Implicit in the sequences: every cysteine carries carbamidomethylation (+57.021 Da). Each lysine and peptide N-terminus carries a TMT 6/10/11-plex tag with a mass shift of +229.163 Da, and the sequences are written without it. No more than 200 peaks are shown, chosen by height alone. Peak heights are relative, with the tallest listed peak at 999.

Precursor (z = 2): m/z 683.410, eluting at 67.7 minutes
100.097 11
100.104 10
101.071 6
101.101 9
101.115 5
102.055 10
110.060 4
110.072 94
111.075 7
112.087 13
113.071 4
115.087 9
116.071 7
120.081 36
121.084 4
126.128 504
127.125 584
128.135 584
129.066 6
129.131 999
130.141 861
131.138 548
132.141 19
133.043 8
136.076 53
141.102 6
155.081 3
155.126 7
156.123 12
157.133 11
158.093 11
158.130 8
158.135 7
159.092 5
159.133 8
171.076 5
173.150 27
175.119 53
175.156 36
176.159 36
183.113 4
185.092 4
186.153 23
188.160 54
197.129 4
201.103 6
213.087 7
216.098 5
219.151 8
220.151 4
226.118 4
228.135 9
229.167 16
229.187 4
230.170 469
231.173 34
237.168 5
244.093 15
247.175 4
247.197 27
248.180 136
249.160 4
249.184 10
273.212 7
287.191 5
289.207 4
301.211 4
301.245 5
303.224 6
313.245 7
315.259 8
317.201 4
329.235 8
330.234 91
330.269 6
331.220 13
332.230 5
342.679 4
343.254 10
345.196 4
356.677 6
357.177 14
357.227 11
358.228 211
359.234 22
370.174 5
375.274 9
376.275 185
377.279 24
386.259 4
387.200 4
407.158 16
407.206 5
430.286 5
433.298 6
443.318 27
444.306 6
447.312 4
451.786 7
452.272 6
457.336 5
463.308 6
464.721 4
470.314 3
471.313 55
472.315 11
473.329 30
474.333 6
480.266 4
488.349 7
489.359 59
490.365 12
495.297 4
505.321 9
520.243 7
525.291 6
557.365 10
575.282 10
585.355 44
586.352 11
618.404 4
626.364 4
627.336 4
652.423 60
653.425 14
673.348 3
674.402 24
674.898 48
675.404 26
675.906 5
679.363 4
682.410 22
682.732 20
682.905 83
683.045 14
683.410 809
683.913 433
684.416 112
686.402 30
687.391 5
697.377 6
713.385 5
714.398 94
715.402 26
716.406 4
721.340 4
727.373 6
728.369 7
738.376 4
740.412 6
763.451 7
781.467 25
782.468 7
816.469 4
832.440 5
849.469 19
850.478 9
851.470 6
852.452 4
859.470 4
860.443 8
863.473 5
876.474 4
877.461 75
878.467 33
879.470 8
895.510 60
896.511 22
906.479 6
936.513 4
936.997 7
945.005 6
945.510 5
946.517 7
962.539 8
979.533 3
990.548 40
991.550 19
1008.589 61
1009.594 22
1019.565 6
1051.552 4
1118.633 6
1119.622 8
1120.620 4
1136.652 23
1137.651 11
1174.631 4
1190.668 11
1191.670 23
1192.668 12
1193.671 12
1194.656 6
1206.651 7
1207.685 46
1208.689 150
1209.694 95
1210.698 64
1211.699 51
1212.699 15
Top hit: QINEYIK
Probability correct: 99%
PTMs: only the fixed ones
Formula: C57[13C]8H106N12[15N]2O17
Monoisotopic mass: 1364.8069 Da
From protein: Corticosteroid-binding globulin (SERPINA6, E1BF81)
Precursor neutral mass: 1364.805 Da
Order not fixed by the main ion series: none
Assignments: tag reporter 129.131 | tag reporter 130.141 | precursor^2 683.410 | tag reporter 127.125 | tag reporter 128.135 | tag reporter 131.138 | tag reporter 126.128 | tag ion 230.170 | precursor^2 M+1 683.913 | b1 358.228 | y1 376.275 | precursor^2 M+2 684.416 | b4 714.398 | a1 330.234 | b5 877.461 | y6 1008.589 | y3 652.423 | y5 895.510 | y2 489.359 | b2 471.313 | Imm-Y 136.076 | precursor-NH3^2 674.898 | b3 585.355 | b6 990.548 | tag ion M+1 231.173 | b5 M+1 878.467 | a4 686.402 | a2 443.318 | precursor-NH3^2 M+1 675.404 | b4 M+1 715.402 | y4 781.467 | y1 M+1 377.279 | precursor-H2O^2 674.402 | y6 M+1 1009.594 | b1 M+1 359.234 | y5 M+1 896.511 | a5 849.469 | tag reporter M+1 132.141 | b6 M+1 991.550 | internal NEY 407.158 | internal NE 244.093 | internal INE 357.177 | y3 M+1 653.425 | y2 M+1 490.365 | b2 M+1 472.315 | Imm-E 102.055 | a3 557.365 | a5 M+1 850.478 | internal IN 228.135 | b5-NH3 860.443 | b5 M+2 879.470 | y4 M+1 782.468 | internal INEY 520.243 | y4-H2O 763.451 | Imm-Q 101.071 | b4-NH3 697.377 | precursor-NH3^2 M+2 675.906 | internal NE-CO 216.098 | b4 M+2 716.406

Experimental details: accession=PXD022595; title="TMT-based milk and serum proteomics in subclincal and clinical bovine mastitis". Sample source (organism): Bos taurus. Conditions of this sample: material: serum. The digest was prepared with trypsin. Instrument used: Q Exactive.